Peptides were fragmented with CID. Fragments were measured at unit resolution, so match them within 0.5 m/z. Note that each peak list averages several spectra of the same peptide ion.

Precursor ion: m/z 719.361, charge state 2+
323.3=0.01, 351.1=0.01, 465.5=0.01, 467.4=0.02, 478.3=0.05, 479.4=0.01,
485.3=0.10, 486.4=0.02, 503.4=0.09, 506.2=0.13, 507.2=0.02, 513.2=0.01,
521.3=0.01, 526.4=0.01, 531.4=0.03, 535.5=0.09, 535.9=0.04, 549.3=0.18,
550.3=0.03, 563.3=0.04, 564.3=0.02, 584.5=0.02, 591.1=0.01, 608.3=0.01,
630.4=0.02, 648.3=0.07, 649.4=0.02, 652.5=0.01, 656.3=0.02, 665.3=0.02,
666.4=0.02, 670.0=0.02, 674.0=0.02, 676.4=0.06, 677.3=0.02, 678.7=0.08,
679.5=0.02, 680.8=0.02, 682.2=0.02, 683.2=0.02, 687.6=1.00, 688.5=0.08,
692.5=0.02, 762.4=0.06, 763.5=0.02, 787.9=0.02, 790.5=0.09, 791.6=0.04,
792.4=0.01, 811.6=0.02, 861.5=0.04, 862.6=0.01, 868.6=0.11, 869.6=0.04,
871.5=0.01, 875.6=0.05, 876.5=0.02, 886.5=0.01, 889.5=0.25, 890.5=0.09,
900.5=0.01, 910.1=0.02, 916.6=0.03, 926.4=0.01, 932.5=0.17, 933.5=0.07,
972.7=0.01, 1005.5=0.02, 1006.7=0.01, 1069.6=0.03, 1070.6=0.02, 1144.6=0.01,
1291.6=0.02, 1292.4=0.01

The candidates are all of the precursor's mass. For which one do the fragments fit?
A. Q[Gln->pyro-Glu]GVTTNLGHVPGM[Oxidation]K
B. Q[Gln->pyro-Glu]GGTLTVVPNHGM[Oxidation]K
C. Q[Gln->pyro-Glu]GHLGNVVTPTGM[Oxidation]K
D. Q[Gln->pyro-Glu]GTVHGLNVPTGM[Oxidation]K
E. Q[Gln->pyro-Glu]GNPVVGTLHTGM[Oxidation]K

Best fit: D

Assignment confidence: 99%
Peaks accounted for: y5 549.3 | y6 648.3 | y8 875.6 | y9 932.5 | b5 506.2 | b6 563.3 | b7 676.4 | b8 790.5 | b9 889.5 | y5-H2O 531.4 | a5 478.3 | a9 861.5 | y10++ or b11-H2O++ 535.5 | b5 iso1 507.2 | y5 iso1 550.3 | b6 iso1 564.3 | y6 iso1 649.4 | b7 iso1 677.3 | b8 iso1 791.6 | y8 iso1 876.5 | b9 iso1 890.5 | y9 iso1 933.5